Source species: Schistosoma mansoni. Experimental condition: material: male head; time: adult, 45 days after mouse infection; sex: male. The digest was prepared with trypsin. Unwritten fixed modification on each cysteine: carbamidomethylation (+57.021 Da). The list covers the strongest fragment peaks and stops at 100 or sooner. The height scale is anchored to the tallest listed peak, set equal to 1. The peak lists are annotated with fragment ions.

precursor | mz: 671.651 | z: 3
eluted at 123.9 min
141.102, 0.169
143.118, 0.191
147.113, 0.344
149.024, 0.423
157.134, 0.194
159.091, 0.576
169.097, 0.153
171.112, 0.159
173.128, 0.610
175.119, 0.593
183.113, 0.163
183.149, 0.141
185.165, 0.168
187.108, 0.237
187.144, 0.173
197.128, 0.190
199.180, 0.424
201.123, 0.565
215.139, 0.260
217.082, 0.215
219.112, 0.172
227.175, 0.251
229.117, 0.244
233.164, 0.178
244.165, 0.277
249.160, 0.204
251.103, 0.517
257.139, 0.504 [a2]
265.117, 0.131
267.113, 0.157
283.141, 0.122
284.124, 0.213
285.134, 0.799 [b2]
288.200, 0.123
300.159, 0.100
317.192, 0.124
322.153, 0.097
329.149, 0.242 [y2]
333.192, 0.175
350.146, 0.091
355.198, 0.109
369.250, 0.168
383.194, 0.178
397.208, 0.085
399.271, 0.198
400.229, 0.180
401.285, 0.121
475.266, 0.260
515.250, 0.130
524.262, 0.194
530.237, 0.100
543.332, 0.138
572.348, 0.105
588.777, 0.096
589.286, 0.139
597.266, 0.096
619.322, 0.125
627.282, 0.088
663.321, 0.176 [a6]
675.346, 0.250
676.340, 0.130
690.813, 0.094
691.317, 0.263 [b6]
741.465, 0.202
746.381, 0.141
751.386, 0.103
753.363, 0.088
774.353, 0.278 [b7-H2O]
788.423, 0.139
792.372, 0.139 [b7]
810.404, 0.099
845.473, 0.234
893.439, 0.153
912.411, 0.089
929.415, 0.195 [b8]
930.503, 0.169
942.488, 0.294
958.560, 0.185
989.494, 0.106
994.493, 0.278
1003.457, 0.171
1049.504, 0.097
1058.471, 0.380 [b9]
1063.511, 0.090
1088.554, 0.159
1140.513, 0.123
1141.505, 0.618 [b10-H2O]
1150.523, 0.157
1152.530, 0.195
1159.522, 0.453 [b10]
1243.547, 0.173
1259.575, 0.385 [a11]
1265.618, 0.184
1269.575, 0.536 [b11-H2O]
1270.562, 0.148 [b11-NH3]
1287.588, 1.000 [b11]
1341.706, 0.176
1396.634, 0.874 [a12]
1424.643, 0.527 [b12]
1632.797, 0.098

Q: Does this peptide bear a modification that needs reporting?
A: The answer is no.

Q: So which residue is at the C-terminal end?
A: That is phenylalanine (F).

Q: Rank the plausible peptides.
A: HFGSYVTHETQHFIYF [0.99]